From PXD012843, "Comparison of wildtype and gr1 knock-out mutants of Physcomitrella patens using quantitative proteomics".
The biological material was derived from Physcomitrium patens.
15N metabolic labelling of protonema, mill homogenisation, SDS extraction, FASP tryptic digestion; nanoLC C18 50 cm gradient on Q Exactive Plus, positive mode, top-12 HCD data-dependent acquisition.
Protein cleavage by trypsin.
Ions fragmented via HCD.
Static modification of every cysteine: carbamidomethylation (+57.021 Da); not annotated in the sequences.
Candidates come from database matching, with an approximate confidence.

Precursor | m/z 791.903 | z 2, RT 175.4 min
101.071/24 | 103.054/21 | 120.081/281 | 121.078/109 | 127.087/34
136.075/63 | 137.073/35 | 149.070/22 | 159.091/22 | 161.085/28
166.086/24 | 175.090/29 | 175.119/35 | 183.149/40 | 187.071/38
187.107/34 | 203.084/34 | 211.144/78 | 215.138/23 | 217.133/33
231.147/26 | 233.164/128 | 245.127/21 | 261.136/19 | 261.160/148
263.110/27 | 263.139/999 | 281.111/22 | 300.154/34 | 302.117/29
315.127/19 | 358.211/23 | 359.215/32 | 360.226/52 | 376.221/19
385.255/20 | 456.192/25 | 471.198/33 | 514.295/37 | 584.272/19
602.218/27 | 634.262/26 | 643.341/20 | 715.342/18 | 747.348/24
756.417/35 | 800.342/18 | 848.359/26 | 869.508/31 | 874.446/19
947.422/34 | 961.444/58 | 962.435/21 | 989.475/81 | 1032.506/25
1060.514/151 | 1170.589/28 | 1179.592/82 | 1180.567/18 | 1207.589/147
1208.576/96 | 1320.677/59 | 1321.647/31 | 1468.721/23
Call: LFVVDYHDAFLPF
Estimated confidence: almost certain
Modified residues: none | Calculated monoisotopic mass: 1581.7868 Da | Termini: one end was not made by the enzyme | Order not shown by the fragments: L1-F2, V4-H7
Labelled peaks:
* 120.081 = imm. F
* 136.075 = imm. Y
* 166.086 = y1
* 183.149 = internal LP-CO
* 187.071 = internal DA
* 211.144 = internal LP
* 233.164 = a2
* 245.127 = y2-H2O
* 261.160 = b2
* 263.139 = y2
* 358.211 = y3-H2O
* 360.226 = b3
* 376.221 = y3
* 471.198 = internal HDAF
* 874.446 = b7
* 989.475 = b8
* 1060.514 = b9
* 1207.589 = b10
* 1320.677 = b11